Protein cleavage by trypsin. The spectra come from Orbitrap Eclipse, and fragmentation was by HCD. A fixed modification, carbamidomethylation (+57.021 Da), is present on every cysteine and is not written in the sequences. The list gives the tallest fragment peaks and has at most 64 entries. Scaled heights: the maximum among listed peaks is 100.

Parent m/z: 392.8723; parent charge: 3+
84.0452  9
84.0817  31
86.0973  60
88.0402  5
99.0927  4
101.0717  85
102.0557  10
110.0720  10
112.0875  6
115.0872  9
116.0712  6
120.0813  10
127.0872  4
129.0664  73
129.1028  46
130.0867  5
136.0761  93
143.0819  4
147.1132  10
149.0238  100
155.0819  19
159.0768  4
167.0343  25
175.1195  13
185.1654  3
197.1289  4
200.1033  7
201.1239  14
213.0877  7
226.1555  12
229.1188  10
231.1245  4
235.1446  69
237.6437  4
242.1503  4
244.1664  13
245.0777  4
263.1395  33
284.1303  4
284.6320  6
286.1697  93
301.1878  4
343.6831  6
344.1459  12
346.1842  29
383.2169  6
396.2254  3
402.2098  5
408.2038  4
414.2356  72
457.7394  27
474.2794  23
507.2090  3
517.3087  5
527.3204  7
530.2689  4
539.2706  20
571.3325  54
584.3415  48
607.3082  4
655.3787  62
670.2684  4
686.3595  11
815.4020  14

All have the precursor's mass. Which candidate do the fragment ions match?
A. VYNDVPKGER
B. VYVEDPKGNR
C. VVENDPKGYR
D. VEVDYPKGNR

(B)
Matched b and y fragment ions: 4 for A, 13 for B, 2 for C and 8 for D.

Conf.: 99%
Peak labels: 175.1195 y1; 346.1842 y3; 474.2794 y4; 237.6437 y4^2; 571.3325 y5; 286.1697 y5^2; 686.3595 y6; 343.6831 y6^2; 815.4020 y7; 408.2038 y7^2; 457.7394 y8^2; 539.2706 y9^2; 263.1395 b2; 530.2689 y9-H2O^2; 235.1446 a2; 344.1459 internal VED; 507.2090 internal YVED; 84.0452 imm E-H2O; 84.0817 imm K-NH3; 88.0402 imm D; 102.0557 imm E; 112.0875 imm R-NH3; 136.0761 imm Y